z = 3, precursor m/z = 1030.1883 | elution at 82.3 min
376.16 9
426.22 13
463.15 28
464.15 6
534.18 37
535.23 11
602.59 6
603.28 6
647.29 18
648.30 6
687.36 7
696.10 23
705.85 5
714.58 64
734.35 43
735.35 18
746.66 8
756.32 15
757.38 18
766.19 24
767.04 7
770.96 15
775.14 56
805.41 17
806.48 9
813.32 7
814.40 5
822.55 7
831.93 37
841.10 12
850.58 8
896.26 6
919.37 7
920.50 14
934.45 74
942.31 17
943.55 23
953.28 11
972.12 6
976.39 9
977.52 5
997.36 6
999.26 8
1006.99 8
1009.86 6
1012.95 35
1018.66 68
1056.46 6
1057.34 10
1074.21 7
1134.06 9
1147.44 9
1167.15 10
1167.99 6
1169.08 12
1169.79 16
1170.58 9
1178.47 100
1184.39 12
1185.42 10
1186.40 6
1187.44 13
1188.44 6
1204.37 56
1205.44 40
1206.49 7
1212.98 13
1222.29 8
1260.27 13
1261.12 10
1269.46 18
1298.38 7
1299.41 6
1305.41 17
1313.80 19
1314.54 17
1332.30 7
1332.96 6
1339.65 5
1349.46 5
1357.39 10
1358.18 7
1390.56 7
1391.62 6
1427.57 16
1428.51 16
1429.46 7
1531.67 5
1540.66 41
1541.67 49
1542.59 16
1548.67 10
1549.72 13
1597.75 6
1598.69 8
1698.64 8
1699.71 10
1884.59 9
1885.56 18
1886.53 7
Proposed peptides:
- [TMT6plex]-PVSGWGEGGQNEIGTWGNGGNASLASK[TMT6plex] - 0.99
Mods: a TMT 6/10/11-plex tag on the N-terminus and a TMT 6/10/11-plex tag on K27 | Molecular formula: C128[13C]8H208N36[15N]2O44 | Protein: Trinucleotide repeat-containing gene 6B protein (TNRC6B, Q9UPQ9) | Protein positions: 768-794
Peak identities:
* 376.16 = y_1
* 426.22 = b_2
* 463.15 = y_2
* 464.15 = y_2 isotope
* 534.18 = y_3
* 535.23 = y_3 isotope
* 647.29 = y_4
* 648.30 = y_4 isotope
* 734.35 = y_5
* 735.35 = y_5 isotope
* 756.32 = b_5
* 770.96 = b_13++
* 775.14 = y_14++
* 805.41 = y_6
* 806.48 = y_6 isotope
* 813.32 = b_6
* 831.93 = y_15++
* 919.37 = y_7
* 942.31 = b_7
* 953.28 = y_17++
* 976.39 = y_8
* 977.52 = y_8 isotope
* 999.26 = b_8
* 1056.46 = b_9
* 1057.34 = b_19++
* 1147.44 = y_10
* 1167.15 = y_22++
* 1169.08 = b_22-H2O++
* 1178.47 = b_22++
* 1184.39 = b_10
* 1185.42 = b_10 isotope
* 1187.44 = y_11-NH3
* 1188.44 = y_11-NH3 isotope
* 1204.37 = y_11
* 1205.44 = y_11 isotope
* 1260.27 = y_23++
* 1298.38 = b_11
* 1299.41 = b_11 isotope
* 1313.80 = b_25++
* 1332.30 = y_25++
* 1357.39 = b_26++
* 1390.56 = y_12
* 1391.62 = y_12 isotope
* 1427.57 = b_12
* 1428.51 = b_12 isotope
* 1531.67 = y_14-NH3
* 1540.66 = b_13
* 1548.67 = y_14
* 1597.75 = b_14
* 1698.64 = b_15
* 1699.71 = b_15 isotope

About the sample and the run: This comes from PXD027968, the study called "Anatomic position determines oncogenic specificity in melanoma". organism=Homo sapiens. Sample details: strain: WM3918; material: melanoma cells; genotype: CRKL overexpression; extract: anti-V5 immunoprecipitation; multiplexed groups: V5-tagged CRKL bait (6 replicates) and untagged CRKL control (5 replicates). Enzymatic digestion was performed using trypsin. The instrument in this experiment was Orbitrap Fusion Lumos; ions were fragmented by CID. Fragments were measured at unit resolution, so match them within 0.5 m/z.